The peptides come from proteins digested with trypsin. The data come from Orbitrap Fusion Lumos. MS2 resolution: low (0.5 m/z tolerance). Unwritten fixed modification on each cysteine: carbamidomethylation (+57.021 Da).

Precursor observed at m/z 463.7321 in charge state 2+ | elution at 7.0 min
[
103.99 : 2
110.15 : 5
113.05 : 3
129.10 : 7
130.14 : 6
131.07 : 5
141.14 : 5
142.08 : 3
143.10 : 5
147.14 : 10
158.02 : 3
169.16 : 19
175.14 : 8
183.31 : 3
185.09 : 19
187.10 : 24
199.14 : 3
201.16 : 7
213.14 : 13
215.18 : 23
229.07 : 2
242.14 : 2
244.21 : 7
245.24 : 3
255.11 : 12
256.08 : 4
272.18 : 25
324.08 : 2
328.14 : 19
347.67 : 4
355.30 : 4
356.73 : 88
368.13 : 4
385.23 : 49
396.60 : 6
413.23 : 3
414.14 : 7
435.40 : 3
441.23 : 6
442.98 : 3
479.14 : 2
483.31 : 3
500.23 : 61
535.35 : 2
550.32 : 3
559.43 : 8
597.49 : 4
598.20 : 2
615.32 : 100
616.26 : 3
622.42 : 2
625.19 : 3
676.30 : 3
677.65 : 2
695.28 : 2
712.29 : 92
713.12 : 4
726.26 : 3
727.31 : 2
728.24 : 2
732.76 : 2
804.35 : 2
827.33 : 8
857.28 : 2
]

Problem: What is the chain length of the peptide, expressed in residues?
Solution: 8 residues in total.

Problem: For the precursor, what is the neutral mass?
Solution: Computed: 925.450 Da. Method: (m/z − 1.00728) × 2.

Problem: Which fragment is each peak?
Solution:
175.14 y1 +R
272.18 y2 +P
385.23 y3 +L
500.23 y4 +D
615.32 y5 +D
712.29 y6 +P
356.73 y6^2
827.33 y7 +D
215.18 b2 +VD
158.02 y1-17
255.11 y2-17
483.31 y4-17
598.20 y5-17
695.28 y6-17
187.10 a2
616.26 y5+i
713.12 y6+i

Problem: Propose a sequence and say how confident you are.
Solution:
1. VDPDDLPR (near certain, 99%)